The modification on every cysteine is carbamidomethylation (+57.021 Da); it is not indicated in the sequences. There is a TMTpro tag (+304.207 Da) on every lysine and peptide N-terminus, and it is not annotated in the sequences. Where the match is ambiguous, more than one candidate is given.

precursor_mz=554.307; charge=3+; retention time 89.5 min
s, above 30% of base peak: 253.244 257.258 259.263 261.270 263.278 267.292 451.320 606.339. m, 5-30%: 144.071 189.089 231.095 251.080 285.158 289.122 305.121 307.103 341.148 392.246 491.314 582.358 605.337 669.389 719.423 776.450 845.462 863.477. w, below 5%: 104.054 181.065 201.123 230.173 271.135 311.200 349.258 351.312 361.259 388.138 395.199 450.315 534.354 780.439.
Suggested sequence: SVDLGSESMK
Certainty: 0.99
Elemental formula: C58[13C]14H123N13[15N]4O24S
Intensity explained: 25%
Backbone bonds with an ion: 9 of 9
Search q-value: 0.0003
Specificity: one end was not made by the enzyme
Order not fixed by the main ion series: none
Peak annotations: 451.320 y1 | 582.358 y2 | 669.389 y3 | 392.246 b1 | 491.314 b2 | 606.339 b3 | 719.423 b4 | 776.450 b5 | 863.477 b6 | 845.462 b6-H2O | 104.054 imm M

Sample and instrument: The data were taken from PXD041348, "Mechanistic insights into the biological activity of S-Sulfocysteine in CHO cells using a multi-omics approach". The sample material stems from Cricetulus griseus. Conditions of this sample: run type: fraction series; strain: CHO-K1 GS; material: cells; extract: tryptic peptides, high pH reversed-phase fraction; fraction: fraction 2. Enzyme used for proteolysis: trypsin. Measurements were performed with timsTOF Pro as the instrument.